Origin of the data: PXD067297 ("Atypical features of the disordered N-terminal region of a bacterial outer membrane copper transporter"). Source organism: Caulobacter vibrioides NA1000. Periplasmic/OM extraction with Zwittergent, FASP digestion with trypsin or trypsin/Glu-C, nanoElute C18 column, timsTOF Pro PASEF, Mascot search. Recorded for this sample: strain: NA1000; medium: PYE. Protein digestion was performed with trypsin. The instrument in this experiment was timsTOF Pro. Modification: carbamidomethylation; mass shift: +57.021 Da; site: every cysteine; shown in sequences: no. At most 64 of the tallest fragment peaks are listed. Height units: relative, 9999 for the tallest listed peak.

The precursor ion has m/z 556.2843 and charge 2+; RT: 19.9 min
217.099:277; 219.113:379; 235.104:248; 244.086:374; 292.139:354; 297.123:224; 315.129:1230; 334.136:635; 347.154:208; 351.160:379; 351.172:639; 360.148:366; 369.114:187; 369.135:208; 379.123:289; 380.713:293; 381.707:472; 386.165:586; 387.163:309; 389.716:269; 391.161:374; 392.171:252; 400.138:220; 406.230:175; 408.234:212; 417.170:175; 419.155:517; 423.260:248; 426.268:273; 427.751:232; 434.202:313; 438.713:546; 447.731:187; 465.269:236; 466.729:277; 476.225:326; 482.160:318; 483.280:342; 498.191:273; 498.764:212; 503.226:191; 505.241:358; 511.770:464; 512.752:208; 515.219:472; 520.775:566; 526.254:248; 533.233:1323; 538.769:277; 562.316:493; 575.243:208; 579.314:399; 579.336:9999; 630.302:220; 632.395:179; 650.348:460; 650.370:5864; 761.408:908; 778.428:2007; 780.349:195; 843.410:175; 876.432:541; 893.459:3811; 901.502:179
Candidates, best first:
#1 AFDQAPGHLR 0.99
PTMs: none
Matched intensity: 71%
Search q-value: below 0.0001
From protein: GST / metaxin-like protein (CCNA_02396, A0A0H3CAC5)
Order taken from the database: P6-R10
Peak annotations: 579.336 (y5) | 650.370 (y6) | 893.459 (y8) | 778.428 (y7) | 533.233 (b5) | 315.129 (int. DQA) | 761.408 (y7-NH3) | 334.136 (b3) | 520.775 (y9^2) | 438.713 (y8-NH3^2) | 876.432 (y8-NH3) | 562.316 (y5-NH3) | 515.219 (b5-H2O) | 511.770 (y9-H2O^2) | 219.113 (b2) | 391.161 (int. FDQ) | 505.241 (a5) | 292.139 (int. PGH) | 389.716 (y7^2) | 408.234 (y3-NH3)